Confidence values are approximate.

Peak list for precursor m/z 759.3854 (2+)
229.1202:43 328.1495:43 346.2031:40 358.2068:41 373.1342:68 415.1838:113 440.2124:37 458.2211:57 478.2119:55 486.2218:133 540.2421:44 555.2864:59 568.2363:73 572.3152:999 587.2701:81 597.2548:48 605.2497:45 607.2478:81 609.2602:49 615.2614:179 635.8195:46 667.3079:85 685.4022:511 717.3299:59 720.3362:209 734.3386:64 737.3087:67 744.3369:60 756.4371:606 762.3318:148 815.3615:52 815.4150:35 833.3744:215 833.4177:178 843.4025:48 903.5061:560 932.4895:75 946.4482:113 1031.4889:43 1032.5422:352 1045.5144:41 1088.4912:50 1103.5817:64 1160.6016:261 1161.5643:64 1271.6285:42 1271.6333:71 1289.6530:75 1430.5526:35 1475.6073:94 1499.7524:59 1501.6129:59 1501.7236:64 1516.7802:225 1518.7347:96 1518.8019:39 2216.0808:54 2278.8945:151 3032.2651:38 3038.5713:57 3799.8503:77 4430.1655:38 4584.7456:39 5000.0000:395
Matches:
* DLEGAEFALPQATR	0.99
Mods: none | Error: +2.7 ppm | Matched intensity: 59% | Cleavages seen: 8 of 13 | Observed mass: 1516.756 Da
Assigned peaks: 572.3152 y5 | 685.4022 y6 | 756.4371 y7 | 903.5061 y8 | 1032.5422 y9 | 1103.5817 y10 | 1160.6016 y11 | 1289.6530 y12 | 229.1202 b2 | 415.1838 b4 | 486.2218 b5 | 615.2614 b6 | 762.3318 b7 | 833.3744 b8 | 946.4482 b9 | 555.2864 y5-NH3 | 1271.6333 y12-H2O | 597.2548 b6-H2O | 815.3615 b8-H2O | 587.2701 a6 | 734.3386 a7

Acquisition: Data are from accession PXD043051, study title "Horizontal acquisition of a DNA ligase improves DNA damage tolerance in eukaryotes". Biological source: Adineta vaga. Recorded for this sample: material: whole animal soluble protein extract. Cleaved with trypsin. Analysis was carried out on timsTOF Pro.